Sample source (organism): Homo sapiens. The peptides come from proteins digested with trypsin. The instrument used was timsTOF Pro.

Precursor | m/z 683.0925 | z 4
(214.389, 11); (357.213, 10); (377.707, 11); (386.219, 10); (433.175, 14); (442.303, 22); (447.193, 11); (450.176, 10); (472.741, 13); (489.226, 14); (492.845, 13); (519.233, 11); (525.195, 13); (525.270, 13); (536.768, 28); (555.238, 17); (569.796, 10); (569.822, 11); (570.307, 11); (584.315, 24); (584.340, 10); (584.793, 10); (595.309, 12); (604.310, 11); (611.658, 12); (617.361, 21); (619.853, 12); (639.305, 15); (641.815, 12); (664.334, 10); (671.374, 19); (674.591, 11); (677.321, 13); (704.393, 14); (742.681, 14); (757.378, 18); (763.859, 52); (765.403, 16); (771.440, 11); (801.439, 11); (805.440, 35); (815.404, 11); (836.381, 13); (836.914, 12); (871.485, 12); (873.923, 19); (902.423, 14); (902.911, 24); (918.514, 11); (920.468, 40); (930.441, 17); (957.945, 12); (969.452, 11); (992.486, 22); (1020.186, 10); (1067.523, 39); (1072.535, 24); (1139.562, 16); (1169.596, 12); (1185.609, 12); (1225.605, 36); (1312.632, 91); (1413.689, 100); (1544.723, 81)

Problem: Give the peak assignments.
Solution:
ion	m/z
y_5	617.361
y_6 +S	704.393
y_7 +T	805.440
y_8 +D	920.468
y_10++ +AF	569.796
y_11 +S	1225.605
y_12 +S	1312.632
y_13 +T	1413.689
y_14 +M	1544.723
y_17++ +DSL	930.441
b_3 +LKD	357.213
b_5 +LN	584.340
b_6 +S	671.374
b_10	1072.535
b_10++	536.768
b_11 +L	1185.609
y_9-H2O++	525.270
y_14-H2O++	763.859
b_11-NH3++	584.793
internal DSLM	447.193

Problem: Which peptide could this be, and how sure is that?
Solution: LKDLNSQADSLMTSSAFDTSQVKDK
Assignment confidence: confident, 99%

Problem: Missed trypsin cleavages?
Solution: The missed-cleavage count is 2, with no cut after K2 and K23.

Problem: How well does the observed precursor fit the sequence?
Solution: The calculated value is m/z 683.0879, and the resulting error is +6.7 ppm.